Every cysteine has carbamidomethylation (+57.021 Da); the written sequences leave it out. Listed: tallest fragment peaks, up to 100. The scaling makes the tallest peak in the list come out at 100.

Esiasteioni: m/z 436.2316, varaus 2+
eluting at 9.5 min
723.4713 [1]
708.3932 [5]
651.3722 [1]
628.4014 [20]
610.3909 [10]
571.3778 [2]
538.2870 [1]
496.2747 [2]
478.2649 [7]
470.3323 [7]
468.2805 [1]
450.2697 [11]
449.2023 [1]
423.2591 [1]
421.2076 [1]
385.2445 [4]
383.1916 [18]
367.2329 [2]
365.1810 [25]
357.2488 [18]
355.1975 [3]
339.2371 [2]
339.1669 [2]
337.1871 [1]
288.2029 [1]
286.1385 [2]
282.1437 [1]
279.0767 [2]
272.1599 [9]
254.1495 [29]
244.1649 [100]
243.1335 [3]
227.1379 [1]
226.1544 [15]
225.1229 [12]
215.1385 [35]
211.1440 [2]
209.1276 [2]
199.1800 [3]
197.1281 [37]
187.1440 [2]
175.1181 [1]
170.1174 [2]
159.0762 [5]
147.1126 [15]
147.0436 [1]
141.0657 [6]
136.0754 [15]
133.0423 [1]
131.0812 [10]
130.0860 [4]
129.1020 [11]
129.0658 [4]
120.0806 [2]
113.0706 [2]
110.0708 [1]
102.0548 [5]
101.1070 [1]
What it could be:
- YGLDYLK (confidence 85%)
Elemental formula: C42H62N8O12 | Monoisotopic mass: 870.4487 Da | Precursor mass error: -0.1 ppm | Bond coverage: 5 of 6 | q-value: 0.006 | Precursor neutral mass: 870.449 Da | Order not shown by the fragments: Y5-L6
What each peak is: 101.1070: immonium K; 129.1020: y1-H2O; 130.0860: y1-NH3; 136.0754: immonium Y; 147.1126: y1; 421.2076: a4; 423.2591: y3; 449.2023: b4; 538.2870: y4; 651.3722: y5; 708.3932: y6

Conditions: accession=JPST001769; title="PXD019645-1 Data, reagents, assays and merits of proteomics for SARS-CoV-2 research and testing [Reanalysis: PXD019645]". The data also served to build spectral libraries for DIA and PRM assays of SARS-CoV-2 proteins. Enzymatic digestion was performed using trypsin. Data acquired on Orbitrap Fusion Lumos.